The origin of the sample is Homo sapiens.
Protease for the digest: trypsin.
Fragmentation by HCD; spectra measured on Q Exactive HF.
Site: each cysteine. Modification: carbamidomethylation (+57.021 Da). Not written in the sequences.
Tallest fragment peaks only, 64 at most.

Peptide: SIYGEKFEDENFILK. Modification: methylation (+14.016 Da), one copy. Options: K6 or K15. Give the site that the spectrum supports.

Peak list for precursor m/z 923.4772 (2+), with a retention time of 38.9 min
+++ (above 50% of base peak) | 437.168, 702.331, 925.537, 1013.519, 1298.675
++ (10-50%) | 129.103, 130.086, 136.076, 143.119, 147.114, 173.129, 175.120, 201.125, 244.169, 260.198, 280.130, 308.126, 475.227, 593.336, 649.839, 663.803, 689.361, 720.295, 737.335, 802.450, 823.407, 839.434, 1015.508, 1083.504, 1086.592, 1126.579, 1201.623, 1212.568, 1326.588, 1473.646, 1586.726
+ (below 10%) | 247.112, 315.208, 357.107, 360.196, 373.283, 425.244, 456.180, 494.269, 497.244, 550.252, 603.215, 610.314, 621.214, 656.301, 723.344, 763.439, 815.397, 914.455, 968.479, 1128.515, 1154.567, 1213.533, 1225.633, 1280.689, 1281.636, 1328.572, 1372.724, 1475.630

The modified site is K6, giving SIYGEK(me)FEDENFILK. It is K6, and not K15, that fits y1 at 147.114, y2 at 260.198 and b11 at 1326.588.

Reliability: 0.85
Peak annotations:
m/z 260.198: y2
m/z 147.114: y1
m/z 1326.588: b11
m/z 1473.646: b12
m/z 129.103: y1-H2O
m/z 173.129: a2
m/z 136.076: imm. Y
m/z 1083.504: b9
m/z 130.086: y1-NH3
m/z 663.803: b11^2
m/z 201.125: b2
m/z 737.335: b12^2
m/z 823.407: y13^2
m/z 839.434: b7
m/z 550.252: b5
m/z 763.439: y6
m/z 968.479: b8
m/z 373.283: y3
m/z 1154.567: y9